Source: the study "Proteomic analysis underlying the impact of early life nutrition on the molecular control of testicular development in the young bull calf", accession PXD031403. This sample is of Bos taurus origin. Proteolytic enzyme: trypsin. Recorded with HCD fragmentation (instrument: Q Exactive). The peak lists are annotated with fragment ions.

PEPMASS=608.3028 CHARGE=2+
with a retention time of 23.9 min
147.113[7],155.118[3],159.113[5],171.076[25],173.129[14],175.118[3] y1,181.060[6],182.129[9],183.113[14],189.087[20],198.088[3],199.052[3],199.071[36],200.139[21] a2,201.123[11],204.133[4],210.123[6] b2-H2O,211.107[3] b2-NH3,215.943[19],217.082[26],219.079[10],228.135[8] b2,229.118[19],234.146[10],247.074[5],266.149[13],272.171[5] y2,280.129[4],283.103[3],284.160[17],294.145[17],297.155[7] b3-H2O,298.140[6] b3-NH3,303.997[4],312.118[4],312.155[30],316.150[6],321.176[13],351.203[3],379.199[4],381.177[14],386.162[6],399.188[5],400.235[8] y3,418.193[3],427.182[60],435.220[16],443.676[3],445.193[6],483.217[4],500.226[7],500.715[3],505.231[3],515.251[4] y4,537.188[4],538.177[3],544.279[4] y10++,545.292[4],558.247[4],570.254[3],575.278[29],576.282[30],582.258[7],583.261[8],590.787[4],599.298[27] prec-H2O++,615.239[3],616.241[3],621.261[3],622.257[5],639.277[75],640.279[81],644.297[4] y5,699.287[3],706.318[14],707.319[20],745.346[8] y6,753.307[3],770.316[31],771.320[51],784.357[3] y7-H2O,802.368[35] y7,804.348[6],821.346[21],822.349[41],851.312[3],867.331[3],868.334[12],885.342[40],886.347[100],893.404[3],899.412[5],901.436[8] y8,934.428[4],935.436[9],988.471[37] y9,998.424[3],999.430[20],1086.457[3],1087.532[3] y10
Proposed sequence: QVSVGTEDQPR
Assignment confidence: 90%
Calculated monoisotopic mass: 1214.5891 Da; Error: +1.6 ppm; Share of listed intensity explained: 15%; Bond coverage: 10 of 10; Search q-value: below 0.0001
Further peaks fit a co-eluting peptide: ESIDMGM[Oxidation]NSSK (2+), giving 147.113 -> y1, 217.082 -> b2, 234.146 -> y2, 321.176 -> y3, 435.220 -> y4, 445.193 -> b4, 582.258 -> y5, 639.277 -> y6, 770.316 -> y7, 885.342 -> y8, 998.424 -> y9